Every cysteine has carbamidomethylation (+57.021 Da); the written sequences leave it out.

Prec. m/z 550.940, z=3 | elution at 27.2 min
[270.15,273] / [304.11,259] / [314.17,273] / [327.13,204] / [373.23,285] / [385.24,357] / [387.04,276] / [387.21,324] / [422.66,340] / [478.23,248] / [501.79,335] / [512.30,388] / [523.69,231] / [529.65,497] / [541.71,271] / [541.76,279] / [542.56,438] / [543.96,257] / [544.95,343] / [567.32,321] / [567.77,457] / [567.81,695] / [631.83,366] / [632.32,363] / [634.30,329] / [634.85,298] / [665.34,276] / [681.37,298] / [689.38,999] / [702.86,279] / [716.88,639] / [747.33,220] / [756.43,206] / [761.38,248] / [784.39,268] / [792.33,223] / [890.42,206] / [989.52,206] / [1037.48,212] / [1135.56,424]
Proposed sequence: SMGLKPFVEKDEDR
How sure: 90%
Chemical formula: C71H115N19O24S
Calculated monoisotopic mass: 1649.8083 Da
Protein: alanine--glyoxylate transaminase (CHLRE_06g294650v5, A8JFJ2)
Species: Chlamydomonas reinhardtii
Neutral mass: 1649.798 Da
Stretches of unproven order: S1-M2, G3-L4, V8-E9, K10-R14
Fragment matches: 544.95 = precursor-H2O^3+ | 567.77 = y9^2+ | 631.83 = y10^2+ | 716.88 = y12^2+ | 890.42 = y7 | 989.52 = b9 | 1037.48 = y8

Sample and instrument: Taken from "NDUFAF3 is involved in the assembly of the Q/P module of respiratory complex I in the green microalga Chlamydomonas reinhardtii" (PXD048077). The biological source of the sample is Chlamydomonas reinhardtii. Sample conditions: material: purified mitochondria; extract: immunoprecipitation eluate. The protease used was trypsin. Which instrument? Q Exactive.